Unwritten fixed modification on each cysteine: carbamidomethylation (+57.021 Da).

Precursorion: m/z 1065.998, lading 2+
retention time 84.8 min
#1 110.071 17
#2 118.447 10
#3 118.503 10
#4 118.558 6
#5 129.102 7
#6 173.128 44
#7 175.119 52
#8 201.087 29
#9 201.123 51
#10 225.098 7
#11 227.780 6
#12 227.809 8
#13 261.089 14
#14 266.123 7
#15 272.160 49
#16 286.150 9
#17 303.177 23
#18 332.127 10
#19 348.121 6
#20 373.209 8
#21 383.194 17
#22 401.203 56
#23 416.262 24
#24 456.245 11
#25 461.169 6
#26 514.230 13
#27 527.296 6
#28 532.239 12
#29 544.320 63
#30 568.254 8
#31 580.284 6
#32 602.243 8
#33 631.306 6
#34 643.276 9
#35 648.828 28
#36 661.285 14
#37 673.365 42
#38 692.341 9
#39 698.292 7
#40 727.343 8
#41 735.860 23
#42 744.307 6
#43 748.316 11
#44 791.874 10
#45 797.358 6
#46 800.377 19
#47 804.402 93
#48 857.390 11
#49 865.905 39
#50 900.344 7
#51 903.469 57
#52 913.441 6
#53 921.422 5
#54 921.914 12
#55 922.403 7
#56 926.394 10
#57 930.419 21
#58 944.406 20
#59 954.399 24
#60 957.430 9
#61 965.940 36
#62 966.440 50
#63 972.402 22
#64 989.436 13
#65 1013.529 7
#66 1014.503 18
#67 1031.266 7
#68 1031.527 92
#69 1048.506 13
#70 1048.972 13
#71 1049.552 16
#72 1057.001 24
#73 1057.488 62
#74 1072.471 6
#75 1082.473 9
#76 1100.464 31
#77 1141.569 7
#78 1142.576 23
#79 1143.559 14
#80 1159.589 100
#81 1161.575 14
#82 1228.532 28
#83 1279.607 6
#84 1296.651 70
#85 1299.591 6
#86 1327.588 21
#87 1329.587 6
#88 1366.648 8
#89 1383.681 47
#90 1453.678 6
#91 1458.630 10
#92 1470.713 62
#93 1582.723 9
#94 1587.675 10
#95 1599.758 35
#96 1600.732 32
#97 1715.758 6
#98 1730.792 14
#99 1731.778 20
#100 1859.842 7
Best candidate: SLAEMESSHQQVMEQLQR
Conf.: confident
Organism: Mus musculus; Precursor neutral mass: 2129.981 Da
Fragment assignments: 110.071 = Imm-H, 173.128 = a(2), 175.119 = y(1), 201.087 = internal-AE, 201.123 = b(2), 225.098 = internal-SH, 261.089 = internal-EM, 266.123 = internal-HQ, 272.160 = b(3), 286.150 = y(2)-NH3, 303.177 = y(2), 332.127 = internal-AEM, 348.121 = internal-MES, 373.209 = a(4), 383.194 = b(4)-H2O, 401.203 = b(4), 416.262 = y(3), 461.169 = internal-AEME, 514.230 = b(5)-H2O, 527.296 = y(4)-NH3, 532.239 = b(5), 544.320 = y(4), 643.276 = b(6)-H2O, 648.828 = y(10)^2, 661.285 = b(6), 673.365 = y(5), 692.341 = y(11)^2, 727.343 = y(12)-NH3^2, 735.860 = y(12)^2, 748.316 = b(7), 791.874 = y(13)-NH3^2, 800.377 = y(13)^2, 804.402 = y(6), 857.390 = y(14)-NH3^2, 865.905 = y(14)^2, 903.469 = y(7), 921.422 = y(15)-H2O^2, 921.914 = y(15)-NH3^2, 930.419 = y(15)^2, 944.406 = a(9), 954.399 = b(9)-H2O, 957.430 = y(16)-NH3^2, 965.940 = y(16)^2, 966.440 = y(16)^2 isotope, 972.402 = b(9), 1013.529 = y(8)-H2O, 1014.503 = y(8)-NH3, 1031.527 = y(8), 1057.001 = p-H2O^2, 1057.488 = p-NH3^2, 1072.471 = a(10), 1100.464 = b(10), 1141.569 = y(9)-H2O, 1159.589 = y(9), 1228.532 = b(11), 1279.607 = y(10)-NH3, 1296.651 = y(10), 1299.591 = a(12), 1327.588 = b(12), 1366.648 = y(11)-NH3, 1383.681 = y(11), 1453.678 = y(12)-NH3, 1458.630 = b(13), 1470.713 = y(12), 1582.723 = y(13)-NH3, 1587.675 = b(14), 1599.758 = y(13), 1730.792 = y(14), 1859.842 = y(15)

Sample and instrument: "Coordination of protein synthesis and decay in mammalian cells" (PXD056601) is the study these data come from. Derived from Mus musculus. Protease used: trypsin. MS instrument: Orbitrap Exploris 480 | fragmentation: HCD.